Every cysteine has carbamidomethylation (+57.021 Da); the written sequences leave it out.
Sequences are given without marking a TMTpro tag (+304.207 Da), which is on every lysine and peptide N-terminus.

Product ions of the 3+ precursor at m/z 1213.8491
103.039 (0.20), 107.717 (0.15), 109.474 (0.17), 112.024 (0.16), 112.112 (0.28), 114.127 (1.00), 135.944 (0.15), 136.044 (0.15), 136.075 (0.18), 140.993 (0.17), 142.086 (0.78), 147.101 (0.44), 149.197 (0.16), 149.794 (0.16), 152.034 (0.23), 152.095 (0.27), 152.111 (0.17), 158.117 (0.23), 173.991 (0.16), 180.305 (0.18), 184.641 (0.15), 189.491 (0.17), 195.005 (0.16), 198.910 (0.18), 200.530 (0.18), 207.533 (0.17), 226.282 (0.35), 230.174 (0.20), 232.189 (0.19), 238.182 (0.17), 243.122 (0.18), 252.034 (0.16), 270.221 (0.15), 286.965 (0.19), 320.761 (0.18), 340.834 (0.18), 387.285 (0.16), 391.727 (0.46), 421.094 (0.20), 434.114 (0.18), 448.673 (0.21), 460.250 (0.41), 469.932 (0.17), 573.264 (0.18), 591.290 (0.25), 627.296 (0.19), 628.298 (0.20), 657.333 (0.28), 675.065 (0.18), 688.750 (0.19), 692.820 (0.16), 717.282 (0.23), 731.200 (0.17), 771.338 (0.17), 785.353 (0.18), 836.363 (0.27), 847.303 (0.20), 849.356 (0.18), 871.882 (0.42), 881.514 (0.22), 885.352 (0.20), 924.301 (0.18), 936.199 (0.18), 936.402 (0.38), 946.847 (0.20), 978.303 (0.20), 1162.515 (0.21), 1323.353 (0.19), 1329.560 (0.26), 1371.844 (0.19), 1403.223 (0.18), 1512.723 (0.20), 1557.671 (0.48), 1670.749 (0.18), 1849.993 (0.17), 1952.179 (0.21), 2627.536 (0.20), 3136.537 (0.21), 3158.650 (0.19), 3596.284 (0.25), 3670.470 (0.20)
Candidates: {"THAVS(+79.97)VSETDDY(+79.97)AEIIDEEDTYTMPSTR": 0.45, "T(+79.97)HAVSVSETDDY(+79.97)AEIIDEEDTYTMPSTR": 0.40}
Localization is not certain.
Precursor neutral mass: 3638.525 Da
Labelled peaks for the first candidate:
imm. Y	136.08
b5-H3PO4++	391.73
y4	460.25
y5	591.29
b10-H3PO4++	657.33
b12-H3PO4++	836.36
b13-H3PO4++	871.88
b6-H3PO4	881.51
b12++	885.35
b14-H3PO4++	936.40
y11	1329.56
y13	1557.67
y14	1670.75

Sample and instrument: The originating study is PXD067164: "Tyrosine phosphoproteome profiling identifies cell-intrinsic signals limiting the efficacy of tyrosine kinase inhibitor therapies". The sample was sourced from Homo sapiens. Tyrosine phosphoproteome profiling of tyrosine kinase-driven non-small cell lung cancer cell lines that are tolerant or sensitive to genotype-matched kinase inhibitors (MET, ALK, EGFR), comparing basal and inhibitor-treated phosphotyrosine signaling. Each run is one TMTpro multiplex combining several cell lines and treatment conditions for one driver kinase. Enzyme used for proteolysis: trypsin. The spectra come from Orbitrap Exploris 480, and fragmentation was by HCD.